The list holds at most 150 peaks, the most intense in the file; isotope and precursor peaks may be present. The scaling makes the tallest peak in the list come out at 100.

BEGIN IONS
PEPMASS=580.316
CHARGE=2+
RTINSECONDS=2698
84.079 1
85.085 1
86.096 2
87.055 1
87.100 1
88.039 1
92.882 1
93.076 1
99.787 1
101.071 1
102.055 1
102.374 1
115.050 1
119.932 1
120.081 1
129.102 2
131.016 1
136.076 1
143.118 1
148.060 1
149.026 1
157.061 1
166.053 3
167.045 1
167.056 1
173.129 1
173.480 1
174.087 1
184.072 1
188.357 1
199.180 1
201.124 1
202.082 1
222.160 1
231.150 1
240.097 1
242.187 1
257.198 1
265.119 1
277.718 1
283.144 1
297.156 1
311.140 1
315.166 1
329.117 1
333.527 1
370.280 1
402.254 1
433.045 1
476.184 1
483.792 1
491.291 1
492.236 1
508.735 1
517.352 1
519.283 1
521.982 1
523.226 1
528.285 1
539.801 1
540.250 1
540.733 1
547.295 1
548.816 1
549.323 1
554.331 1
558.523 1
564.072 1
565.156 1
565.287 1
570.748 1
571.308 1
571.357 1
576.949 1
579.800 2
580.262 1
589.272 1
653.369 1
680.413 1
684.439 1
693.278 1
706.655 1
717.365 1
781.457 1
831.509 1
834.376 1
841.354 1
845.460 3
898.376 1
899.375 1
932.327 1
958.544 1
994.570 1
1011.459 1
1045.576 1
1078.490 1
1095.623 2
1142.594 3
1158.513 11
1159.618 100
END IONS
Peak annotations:
* 1159.618 = p+
* 845.460 = y6+
* 166.053 = y1+
* 86.096 = imm(L/I)
* 136.076 = imm(Y)
* 717.365 = y5+
* 329.117 = y2+
* 202.082 = b2+
* 1045.576 = y8+
* 120.081 = imm(F)
* 958.544 = y7+
* 174.087 = a2+
* 265.119 = y2-CH4SO+
* 297.156 = b3-H2O+
* 831.509 = b7+
* 781.457 = y6-CH4SO+
* 653.369 = y5-CH4SO+
* 994.570 = b8+
* 571.308 = p-H2O++
* 571.357 = b5+
* 476.184 = y3+
* 684.439 = b6+
* 315.166 = b3+
* 87.055 = a1+
* 589.272 = y4+
* 554.331 = b5-NH3+
* 184.072 = b2-H2O+
* 167.056 = y1+ 13C
* 102.055 = y1-CH4SO+
* 87.100 = imm(L/I) 13C
Possible peptides:
1) NSIKKIFYM[Oxidation] (0.90)
Modified residues: oxidation on M9
Monoisotopic mass: 1158.6107 Da
Share of listed intensity explained: 73%
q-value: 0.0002
Protein: Protein polybromo-1 (PBRM1, Q86U86)
Location: 274-282
Organism: Homo sapiens

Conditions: Derived from Homo sapiens. Sample details: run type: fraction series; strain: SK-N-MC expressing HLA-A*02:01; material: cells; health: Ewing sarcoma; treatment: untreated; extract: HLA class I peptides (bb7.2 immunoprecipitation); fraction: 4. Protease: none. MS used: Orbitrap Fusion.